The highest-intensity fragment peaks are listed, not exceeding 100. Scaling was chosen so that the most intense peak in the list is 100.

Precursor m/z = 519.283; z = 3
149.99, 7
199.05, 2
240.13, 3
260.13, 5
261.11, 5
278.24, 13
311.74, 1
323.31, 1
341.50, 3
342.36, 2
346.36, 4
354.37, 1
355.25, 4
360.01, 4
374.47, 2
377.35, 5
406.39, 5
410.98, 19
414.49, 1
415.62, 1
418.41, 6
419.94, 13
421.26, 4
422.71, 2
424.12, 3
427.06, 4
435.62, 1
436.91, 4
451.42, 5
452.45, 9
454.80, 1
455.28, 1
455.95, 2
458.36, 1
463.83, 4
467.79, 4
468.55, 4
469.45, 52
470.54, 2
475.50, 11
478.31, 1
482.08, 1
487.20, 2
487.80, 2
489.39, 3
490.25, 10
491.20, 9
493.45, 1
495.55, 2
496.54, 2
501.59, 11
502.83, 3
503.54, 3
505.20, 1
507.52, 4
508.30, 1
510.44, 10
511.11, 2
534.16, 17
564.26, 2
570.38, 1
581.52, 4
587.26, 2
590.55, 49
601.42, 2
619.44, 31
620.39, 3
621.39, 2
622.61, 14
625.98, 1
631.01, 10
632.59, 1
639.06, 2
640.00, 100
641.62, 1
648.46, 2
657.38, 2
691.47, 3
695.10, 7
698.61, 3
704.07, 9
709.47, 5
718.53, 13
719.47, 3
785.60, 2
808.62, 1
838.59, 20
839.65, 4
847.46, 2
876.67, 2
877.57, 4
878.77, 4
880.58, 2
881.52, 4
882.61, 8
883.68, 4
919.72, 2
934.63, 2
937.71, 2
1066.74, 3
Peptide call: (tmtpro)-LGFSEVELVQM, firm
Modified residues: a TMTpro tag on the N-terminus
Theoretical neutral mass: 1554.8288 Da
Protein match: Creatine kinase B-type (Ckb, Q04447)
Residues: 342-352
Measured neutral mass: 1554.827 Da
Specificity: one end was not made by the enzyme
Order not fixed by the main ion series: none
Fragment assignments:
278.24 y2
377.35 y3
410.98 b5-H2O 2+
418.41 b1
419.94 b5 2+
469.45 b6 2+
475.50 b2
490.25 y4
534.16 b7 2+
590.55 b8 2+
601.42 y5-H2O
619.44 y5
620.39 y5 isotope
622.61 b3
631.01 b9-H2O 2+
640.00 b9 2+
704.07 b10 2+
709.47 b4
718.53 y6
719.47 y6 isotope
838.59 b5
839.65 b5 isotope
1066.74 b7

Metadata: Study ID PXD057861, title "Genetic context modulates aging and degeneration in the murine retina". Biological source: Mus musculus. Sample details: material: retina; mixed conditions: nine mouse strains at 4, 12 and 18 months, both sexes, plus pooled carrier channel. Protease used: trypsin. Fragment spectra were generated by CID and measured on Orbitrap Eclipse. Low-resolution MS/MS; allow 0.5 m/z on fragment masses.